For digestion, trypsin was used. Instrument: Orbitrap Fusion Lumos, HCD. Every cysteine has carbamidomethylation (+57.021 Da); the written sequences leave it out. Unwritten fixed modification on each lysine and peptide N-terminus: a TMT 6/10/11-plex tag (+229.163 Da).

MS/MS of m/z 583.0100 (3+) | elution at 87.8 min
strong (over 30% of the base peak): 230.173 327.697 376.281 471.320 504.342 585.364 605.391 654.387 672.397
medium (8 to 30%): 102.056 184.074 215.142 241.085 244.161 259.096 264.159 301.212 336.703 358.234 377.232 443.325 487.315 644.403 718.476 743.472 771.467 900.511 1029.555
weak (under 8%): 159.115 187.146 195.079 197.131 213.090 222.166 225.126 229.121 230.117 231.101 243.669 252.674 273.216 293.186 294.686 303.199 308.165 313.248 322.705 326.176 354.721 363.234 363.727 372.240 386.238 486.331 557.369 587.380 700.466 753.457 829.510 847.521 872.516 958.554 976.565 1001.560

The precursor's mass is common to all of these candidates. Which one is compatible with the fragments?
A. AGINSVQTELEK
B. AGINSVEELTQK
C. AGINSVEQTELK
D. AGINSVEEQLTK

Option B.

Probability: 99%
Peaks accounted for:
102.056 → immonium E
187.146 → int LT-CO
197.131 → int LT-H2O
215.142 → int LT
229.121 → int VE
230.117 → int TQ
230.173 → intact tag
231.101 → int EE-CO
241.085 → int EE-H2O
244.161 → y2-NH3++
252.674 → y2++
259.096 → int EE
273.216 → a1
294.686 → y3-NH3++
301.212 → b1
303.199 → y3++
358.234 → b2
376.281 → y1
443.325 → a3
471.320 → b3
486.331 → y2-H2O
487.315 → y2-NH3
504.342 → y2
557.369 → a4
585.364 → b4
587.380 → y3-H2O
605.391 → y3
644.403 → a5
654.387 → b5-H2O
672.397 → b5
700.466 → y4-H2O
718.476 → y4
743.472 → a6
753.457 → b6-H2O
771.467 → b6
829.510 → y5-H2O
847.521 → y5
872.516 → a7
900.511 → b7
958.554 → y6-H2O
976.565 → y6
1001.560 → a8
1029.555 → b8